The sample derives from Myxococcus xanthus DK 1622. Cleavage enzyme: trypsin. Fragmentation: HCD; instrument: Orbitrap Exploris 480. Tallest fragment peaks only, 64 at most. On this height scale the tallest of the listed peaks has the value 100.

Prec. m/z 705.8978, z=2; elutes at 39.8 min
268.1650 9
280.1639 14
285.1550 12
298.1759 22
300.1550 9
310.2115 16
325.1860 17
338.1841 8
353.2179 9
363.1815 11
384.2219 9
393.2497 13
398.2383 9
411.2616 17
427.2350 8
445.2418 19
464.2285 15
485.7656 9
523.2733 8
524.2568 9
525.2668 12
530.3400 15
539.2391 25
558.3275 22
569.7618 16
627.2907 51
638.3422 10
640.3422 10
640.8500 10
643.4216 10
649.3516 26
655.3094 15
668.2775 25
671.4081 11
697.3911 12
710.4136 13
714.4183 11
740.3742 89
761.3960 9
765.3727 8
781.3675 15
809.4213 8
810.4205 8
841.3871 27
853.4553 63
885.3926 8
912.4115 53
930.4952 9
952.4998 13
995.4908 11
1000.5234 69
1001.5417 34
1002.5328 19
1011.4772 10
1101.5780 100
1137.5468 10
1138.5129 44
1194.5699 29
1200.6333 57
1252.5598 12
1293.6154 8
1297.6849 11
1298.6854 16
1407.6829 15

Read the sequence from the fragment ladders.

The precursor has m/z 705.8978 and charge 2+, which gives a neutral mass of 1409.781 Da.

y series, reading in from the C-terminus, initial value water plus a proton (19.018):
y? 363.1815: +344.1637 = a gap (residues unknown)
y? 464.2285: +101.0470 = T
y? 627.2907: +163.0622 = Y
y? 740.3742: +113.0835 = L/I
y? 853.4553: +113.0811 = L/I
y? 1000.5234: +147.0681 = F
y? 1101.5780: +101.0546 = T
y? 1200.6333: +99.0553 = V
y? 1297.6849: +97.0516 = P
From the last y ion up to MH+: 113.10 = L/I

The b series is read from the N-terminus and starts from a proton (1.007):
b? 310.2115: +309.2042 = a gap (residues unknown)
b? 411.2616: +101.0501 = T
b? 558.3275: +147.0659 = F
b? 671.4081: +113.0806 = L/I

So far the sequence reads LPVTFLLYT[344.1637], with masses in place of the unread parts. I and L are not distinguished.

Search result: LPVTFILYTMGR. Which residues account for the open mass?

MGR accounts for the 344.1637 gap (calc. 344.163).
Total: 1409.774 Da calculated, 1409.781 Da from the precursor.

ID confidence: confident, 99%
Fragment assignments: {"280.1639": "internal-PVT-H2O", "298.1759": "internal-PVT", "310.2115": "b3", "363.1815": "y3", "393.2497": "b4-H2O", "411.2616": "b4", "427.2350": "y7^2", "445.2418": "internal-PVTF", "464.2285": "y4", "558.3275": "b5", "627.2907": "y5", "640.3422": "y11-H2O^2", "640.8500": "y11-NH3^2", "649.3516": "y11^2", "671.4081": "b6", "697.3911": "prec-NH3^2", "740.3742": "y6", "853.4553": "y7", "1000.5234": "y8", "1101.5780": "y9", "1200.6333": "y10", "1297.6849": "y11", "1298.6854": "y11 isotope"}